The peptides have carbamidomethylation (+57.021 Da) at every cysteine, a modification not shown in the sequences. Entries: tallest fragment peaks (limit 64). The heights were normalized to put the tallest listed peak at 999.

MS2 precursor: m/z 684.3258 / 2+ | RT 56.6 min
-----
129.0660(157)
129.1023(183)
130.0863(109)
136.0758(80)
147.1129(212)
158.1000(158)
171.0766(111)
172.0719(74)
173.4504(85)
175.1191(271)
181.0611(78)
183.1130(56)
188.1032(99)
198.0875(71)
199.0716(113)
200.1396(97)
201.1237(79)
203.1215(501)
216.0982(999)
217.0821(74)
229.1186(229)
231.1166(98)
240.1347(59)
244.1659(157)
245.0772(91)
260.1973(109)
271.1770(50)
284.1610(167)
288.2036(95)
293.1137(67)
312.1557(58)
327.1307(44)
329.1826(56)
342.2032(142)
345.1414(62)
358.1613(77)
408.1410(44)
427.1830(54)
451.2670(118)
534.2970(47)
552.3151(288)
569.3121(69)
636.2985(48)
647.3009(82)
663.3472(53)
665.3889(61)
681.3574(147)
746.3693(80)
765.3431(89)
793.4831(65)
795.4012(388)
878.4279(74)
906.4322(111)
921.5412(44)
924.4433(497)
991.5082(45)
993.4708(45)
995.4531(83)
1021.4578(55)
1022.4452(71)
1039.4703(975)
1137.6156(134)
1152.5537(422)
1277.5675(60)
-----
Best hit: TNIDENETYIR - 99%
Molecular formula: C57H90N16O23
Precursor error: +0.4 ppm
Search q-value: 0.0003
Protein match: Peptidase S8/S53 domain-containing protein (HMPREF0397_0100, D5RA65)
Position in protein: 398-408
Taxon: Fusobacterium nucleatum
Precursor neutral mass: 1366.637 Da
Residues the ladder does not order: T1-N2
Peak assignments:
216.0982: b2
1039.4703: y8
924.4433: y7
1152.5537: y9
795.4012: y6
552.3151: y4
175.1191: y1
229.1186: internal ID
681.3574: y5
451.2670: y3
199.0716: b2-NH3
906.4322: y7-H2O
188.1032: a2
288.2036: y2
245.0772: internal DE
136.0758: imm(Y)
201.1237: internal ID-CO
358.1613: internal IDE
217.0821: internal DE-CO
198.0875: b2-H2O
1022.4452: y8-NH3
345.1414: internal NET
312.1557: b3-NH3
329.1826: b3
1021.4578: y8-H2O
427.1830: b4-NH3
663.3472: y5-H2O
271.1770: y2-NH3
327.1307: internal NET-H2O

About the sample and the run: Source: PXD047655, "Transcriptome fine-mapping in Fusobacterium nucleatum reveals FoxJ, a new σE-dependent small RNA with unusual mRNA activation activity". The sample analysed here came from Fusobacterium nucleatum subsp. nucleatum ATCC 23726. Conditions of this sample: strain: ATCC 23726; material: cells; genome: NZ_CP028109.1. Proteins were cut into peptides with trypsin. Fragmentation: HCD; instrument: Orbitrap Fusion.